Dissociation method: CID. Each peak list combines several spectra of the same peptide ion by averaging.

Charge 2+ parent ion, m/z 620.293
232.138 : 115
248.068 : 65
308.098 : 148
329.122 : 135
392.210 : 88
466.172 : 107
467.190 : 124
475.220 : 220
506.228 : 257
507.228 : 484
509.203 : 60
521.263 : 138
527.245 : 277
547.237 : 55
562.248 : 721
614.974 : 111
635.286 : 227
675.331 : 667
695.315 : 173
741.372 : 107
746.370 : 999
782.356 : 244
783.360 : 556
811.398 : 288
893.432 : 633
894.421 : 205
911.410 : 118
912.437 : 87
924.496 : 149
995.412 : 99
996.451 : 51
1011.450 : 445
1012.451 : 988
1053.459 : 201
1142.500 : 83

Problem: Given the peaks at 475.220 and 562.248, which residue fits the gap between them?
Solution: Difference 87.028, in line with serine (S) (residue mass 87.032).

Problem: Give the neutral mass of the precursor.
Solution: The neutral mass is 1238.571 Da, from (m/z − 1.00728) × 2.

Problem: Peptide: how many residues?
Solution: Residue count: 11.

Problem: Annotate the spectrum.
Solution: 232.138 = y2 +GR, 475.220 = y4 +QD, 562.248 = y5 +S, 675.331 = y6 +L, 746.370 = y7 +A, 1053.459 = y9 +C(cam)F, 527.245 = y9^2, 329.122 = b3-H2O, 547.237 = b5-H2O, 248.068 = int(SC(cam)), 308.098 = int(C(cam)F), 466.172 = int(SC(cam)FA)

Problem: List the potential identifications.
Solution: VSC(cam)FALSQDGR
Reliability: 0.99

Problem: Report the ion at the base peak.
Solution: For m/z 746.370, the assignment is y7: the last 7 residues (ALSQDGR), charge 1+.

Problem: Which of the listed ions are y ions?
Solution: y2, y4, y5, y6, y7 and y9.

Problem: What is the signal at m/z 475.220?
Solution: mz=475.220; ion=y4; description=the last 4 residues (QDGR), charge 1+